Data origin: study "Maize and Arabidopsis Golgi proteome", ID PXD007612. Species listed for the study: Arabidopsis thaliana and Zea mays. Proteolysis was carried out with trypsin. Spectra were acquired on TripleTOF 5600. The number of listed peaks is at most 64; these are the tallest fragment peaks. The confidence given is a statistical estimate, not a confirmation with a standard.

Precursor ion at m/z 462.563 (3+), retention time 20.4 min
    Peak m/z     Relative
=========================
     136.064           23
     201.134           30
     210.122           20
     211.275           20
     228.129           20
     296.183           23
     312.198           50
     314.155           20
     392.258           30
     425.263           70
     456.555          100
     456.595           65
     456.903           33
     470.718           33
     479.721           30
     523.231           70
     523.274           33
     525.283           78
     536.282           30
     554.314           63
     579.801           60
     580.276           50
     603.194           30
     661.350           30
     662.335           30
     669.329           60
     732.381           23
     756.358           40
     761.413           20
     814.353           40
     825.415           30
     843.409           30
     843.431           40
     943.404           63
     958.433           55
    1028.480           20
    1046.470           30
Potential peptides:
1. QVLSDSSDEIHR, probability 0.99
Mods: none; Formula: C56H92N18O23; Matched intensity: 58%; Bond coverage: 8 of 11; Observed mass: 1384.667 Da; Order not fixed by the main ion series: Q1-V2, I10-R12
Marked peaks: 425.263 [y3 +IHR]; 554.314 [y4 +E]; 669.329 [y5 +D]; 756.358 [y6 +S]; 843.409 [y7 +S]; 958.433 [y8 +D]; 479.721 [y8++]; 523.231 [y9++ +S]; 228.129 [b2 +QV]; 536.282 [y4-H2O]; 825.415 [y7-H2O]; 470.718 [y8-H2O++]; 210.122 [b2-H2O]; 525.283 [b5-H2O]; 814.353 [b8-H2O]; 943.404 [b9-H2O]; 456.555 [parent-H2O+++]; 456.903 [parent-NH3+++]